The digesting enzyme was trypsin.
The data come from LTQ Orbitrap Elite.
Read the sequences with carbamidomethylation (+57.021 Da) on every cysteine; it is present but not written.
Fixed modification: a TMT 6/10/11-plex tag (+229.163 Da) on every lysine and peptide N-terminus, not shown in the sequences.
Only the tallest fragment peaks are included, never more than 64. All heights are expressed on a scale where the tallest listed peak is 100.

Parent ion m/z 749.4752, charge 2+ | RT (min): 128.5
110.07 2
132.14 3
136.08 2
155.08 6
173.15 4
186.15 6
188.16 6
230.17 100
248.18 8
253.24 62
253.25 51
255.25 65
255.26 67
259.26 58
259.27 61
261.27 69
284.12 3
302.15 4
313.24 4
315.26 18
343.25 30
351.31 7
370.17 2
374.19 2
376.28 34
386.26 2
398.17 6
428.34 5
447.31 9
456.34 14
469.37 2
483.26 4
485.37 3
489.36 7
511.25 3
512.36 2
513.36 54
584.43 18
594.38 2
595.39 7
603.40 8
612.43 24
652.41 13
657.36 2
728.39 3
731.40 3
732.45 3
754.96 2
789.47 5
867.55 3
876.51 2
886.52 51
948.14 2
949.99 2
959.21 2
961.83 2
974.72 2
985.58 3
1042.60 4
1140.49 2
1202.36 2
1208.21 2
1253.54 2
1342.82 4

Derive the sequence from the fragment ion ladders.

With a charge of 2+, the precursor at m/z 749.4752 amounts to 1496.936 Da as a neutral molecule.

Starting from water plus a proton (19.018), the y series reads from the C-terminus:
y1 376.28: +357.26 = K(+229.16)
y2 489.36: +113.08 = L/I
y3 603.40: +114.04 = N
y4 732.45: +129.05 = E
y5 789.47: +57.02 = G
y6 886.52: +97.05 = P
y7 985.58: +99.06 = V
y8 1042.60: +57.02 = G
MH+ minus the last y ion: 455.34 = perhaps L/I + L/I, after taking off the terminal +229.16

b ladder as read from the N-terminus, with a proton (1.007) as the base:
b1 343.25: +342.24 = L/I with the terminal +229.16
b2 456.34: +113.09 = L/I
b3 513.36: +57.02 = G
b4 612.43: +99.07 = V

The matched peptide is LLGVPGENLK, calculated mass 1496.933 Da. Caveat: nothing in these steps tells L from I.

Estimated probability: 99%
Marked peaks: 230.17: whole tag | 284.12: PGE internal | 315.26: a1 | 343.25: b1 | 376.28: y1 | 398.17: PGEN internal | 428.34: a2 | 456.34: b2 | 485.37: a3 | 489.36: y2 | 511.25: PGENL internal | 513.36: b3 | 584.43: a4 | 603.40: y3 | 612.43: b4 | 732.45: y4 | 789.47: y5 | 886.52: y6 | 985.58: y7 | 1042.60: y8